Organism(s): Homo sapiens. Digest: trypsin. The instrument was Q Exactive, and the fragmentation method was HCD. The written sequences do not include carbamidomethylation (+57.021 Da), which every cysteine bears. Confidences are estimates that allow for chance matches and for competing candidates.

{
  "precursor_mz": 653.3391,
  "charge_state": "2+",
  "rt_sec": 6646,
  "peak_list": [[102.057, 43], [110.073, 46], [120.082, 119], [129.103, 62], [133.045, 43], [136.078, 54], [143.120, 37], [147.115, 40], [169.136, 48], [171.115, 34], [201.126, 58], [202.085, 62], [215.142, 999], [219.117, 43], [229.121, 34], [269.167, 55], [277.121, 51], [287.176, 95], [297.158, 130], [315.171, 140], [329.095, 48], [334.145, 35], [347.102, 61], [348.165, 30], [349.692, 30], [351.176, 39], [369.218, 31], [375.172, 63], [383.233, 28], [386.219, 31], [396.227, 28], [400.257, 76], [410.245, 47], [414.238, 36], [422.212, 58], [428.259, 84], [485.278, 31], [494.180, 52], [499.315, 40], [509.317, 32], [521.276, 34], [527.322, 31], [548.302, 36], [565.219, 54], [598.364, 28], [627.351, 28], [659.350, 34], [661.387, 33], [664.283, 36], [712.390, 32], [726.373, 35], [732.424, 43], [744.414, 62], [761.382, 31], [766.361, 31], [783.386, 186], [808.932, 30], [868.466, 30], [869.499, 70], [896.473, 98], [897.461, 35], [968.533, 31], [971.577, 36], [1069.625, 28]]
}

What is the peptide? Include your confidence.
{"GGSLIVAFEGCPV": "firm, 99%"}

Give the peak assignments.
imm E 102.057, imm F 120.082, imm C(cam) 133.045, internal VA-CO 143.120, internal VA 171.115, internal SL 201.126, b3 202.085, y2 215.142, internal AF 219.117, internal FE 277.121, a4 287.176, b4-H2O 297.158, b4 315.171, internal FEG 334.145, y3 375.172, b5-H2O 410.245, b5 428.259, internal FEGC 494.180, b6-H2O 509.317, b6 527.322, b7 598.364

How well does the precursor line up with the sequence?
The expected m/z is 653.3290, making the error +15.4 ppm.

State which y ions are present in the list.
y2 and y3.